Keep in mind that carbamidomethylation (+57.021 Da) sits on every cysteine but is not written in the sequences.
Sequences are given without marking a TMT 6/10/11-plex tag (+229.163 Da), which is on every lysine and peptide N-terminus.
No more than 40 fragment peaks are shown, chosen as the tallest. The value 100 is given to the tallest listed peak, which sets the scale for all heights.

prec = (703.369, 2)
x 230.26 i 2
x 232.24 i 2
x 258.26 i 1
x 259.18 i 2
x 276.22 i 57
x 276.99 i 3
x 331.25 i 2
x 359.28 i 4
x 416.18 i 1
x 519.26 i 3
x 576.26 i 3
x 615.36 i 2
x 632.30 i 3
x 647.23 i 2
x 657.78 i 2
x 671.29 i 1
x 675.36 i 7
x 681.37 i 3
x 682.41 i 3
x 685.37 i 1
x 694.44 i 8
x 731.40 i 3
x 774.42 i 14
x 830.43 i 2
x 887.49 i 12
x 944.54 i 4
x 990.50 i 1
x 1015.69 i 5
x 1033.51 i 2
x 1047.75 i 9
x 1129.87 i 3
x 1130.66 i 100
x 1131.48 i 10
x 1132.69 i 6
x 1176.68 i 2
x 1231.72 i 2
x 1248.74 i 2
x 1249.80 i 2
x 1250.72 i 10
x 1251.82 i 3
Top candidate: EGCVVLGADTR (very high, 99%)
Molecular formula: C55[13C]4H101N16[15N]O20S
Calculated monoisotopic mass: 1404.7234 Da
Intensity explained: 83%
Backbone bonds with an ion: 9 of 10
Organism: Paratrimastix pyriformis
Observed mass: 1404.723 Da
Order taken from the database: G2-C3
Fragment matches: 259.18 [y2-NH3]; 276.22 [y2]; 331.25 [a1]; 359.28 [b1]; 519.26 [y5]; 576.26 [b3]; 615.36 [y6-NH3]; 632.30 [y6]; 675.36 [b4]; 694.44 [p-H2O(2+)]; 731.40 [y7]; 774.42 [b5]; 830.43 [y8]; 887.49 [b6]; 944.54 [b7]; 1015.69 [b8]; 1047.75 [y10]; 1130.66 [b9]; 1131.48 [b9 M+1]; 1231.72 [b10]

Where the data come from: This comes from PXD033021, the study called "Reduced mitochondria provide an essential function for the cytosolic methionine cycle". The sample originates from Paratrimastix pyriformis. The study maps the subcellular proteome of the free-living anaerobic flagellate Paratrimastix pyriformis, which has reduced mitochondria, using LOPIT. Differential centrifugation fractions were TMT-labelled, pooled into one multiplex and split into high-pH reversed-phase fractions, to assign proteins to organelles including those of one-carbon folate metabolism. Conditions of this sample: material: cells; tmt channels: differential centrifugation subcellular fractions (LOPIT). Digestion protease: trypsin. Which instrument and fragmentation? Orbitrap Fusion and CID. Fragment m/z values are accurate only to about 0.5.